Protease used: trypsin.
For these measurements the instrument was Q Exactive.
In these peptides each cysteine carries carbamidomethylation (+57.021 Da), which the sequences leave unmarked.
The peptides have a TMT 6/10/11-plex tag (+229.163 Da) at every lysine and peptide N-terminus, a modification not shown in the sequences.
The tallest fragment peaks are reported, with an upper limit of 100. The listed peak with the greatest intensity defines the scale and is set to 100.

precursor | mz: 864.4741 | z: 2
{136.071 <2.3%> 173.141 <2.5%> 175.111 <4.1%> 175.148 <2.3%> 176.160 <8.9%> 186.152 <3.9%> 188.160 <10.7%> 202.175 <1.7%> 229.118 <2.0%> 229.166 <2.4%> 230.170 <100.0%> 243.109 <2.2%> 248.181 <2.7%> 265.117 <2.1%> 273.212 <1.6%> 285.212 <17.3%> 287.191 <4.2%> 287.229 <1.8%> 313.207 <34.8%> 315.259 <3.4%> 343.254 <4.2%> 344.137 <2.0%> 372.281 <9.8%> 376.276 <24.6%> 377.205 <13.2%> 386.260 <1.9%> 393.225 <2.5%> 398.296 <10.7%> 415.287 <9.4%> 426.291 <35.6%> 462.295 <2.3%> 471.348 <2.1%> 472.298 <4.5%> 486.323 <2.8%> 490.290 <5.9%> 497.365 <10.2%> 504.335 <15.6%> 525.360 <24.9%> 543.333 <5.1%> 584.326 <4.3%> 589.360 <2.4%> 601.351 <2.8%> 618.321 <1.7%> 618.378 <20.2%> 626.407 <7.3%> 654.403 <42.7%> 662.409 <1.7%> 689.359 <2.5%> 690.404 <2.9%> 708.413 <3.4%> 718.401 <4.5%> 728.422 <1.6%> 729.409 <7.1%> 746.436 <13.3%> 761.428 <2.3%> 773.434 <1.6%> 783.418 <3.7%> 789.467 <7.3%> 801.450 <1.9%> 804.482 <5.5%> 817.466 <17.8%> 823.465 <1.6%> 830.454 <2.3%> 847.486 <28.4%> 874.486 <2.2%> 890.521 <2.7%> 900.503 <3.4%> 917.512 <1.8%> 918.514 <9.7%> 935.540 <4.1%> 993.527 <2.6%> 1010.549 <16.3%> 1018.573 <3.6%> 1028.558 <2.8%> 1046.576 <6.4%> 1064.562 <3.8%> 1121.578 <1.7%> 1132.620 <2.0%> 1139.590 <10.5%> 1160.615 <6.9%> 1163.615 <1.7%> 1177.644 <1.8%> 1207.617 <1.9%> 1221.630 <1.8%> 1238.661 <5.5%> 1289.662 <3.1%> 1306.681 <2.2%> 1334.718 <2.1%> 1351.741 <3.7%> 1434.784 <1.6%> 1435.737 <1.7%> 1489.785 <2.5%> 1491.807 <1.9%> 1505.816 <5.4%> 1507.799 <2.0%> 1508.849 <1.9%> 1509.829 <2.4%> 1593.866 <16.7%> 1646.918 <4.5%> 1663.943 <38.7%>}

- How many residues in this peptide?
  10 residues long.

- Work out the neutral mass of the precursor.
  The neutral mass is 1726.934 Da, from (m/z − 1.00728) × 2.

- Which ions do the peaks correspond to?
  376.28 [y1] | 504.34 [y2] | 618.38 [y3] | 746.44 [y4] | 847.49 [y5] | 1010.55 [y6] | 1139.59 [y7] | 1238.66 [y8] | 1351.74 [y9] | 377.21 [b1] | 490.29 [b2] | 589.36 [b3] | 718.40 [b4] | 486.32 [y2-H2O] | 601.35 [y3-NH3] | 728.42 [y4-H2O] | 729.41 [y4-NH3] | 830.45 [y5-NH3] | 993.53 [y6-NH3] | 1121.58 [y7-H2O] | 1221.63 [y8-NH3] | 1334.72 [y9-NH3] | 426.29 [b2-CH4SO] | 525.36 [b3-CH4SO] | 654.40 [b4-CH4SO] | 817.47 [b5-CH4SO] | 918.51 [b6-CH4SO] | 1046.58 [b7-CH4SO] | 1160.62 [b8-CH4SO] | 462.30 [a2] | 690.40 [a4] | 230.17 [cleaved tag]

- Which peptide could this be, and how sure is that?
  M(ox)LVEYTQNQK - confident

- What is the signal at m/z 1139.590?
  The ion y7 accounts for m/z 1139.590: the last 7 residues (EYTQNQK), charge 1+.

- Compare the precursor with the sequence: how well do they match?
  The calculated m/z comes out at 864.4738, for an error of +0.4 ppm.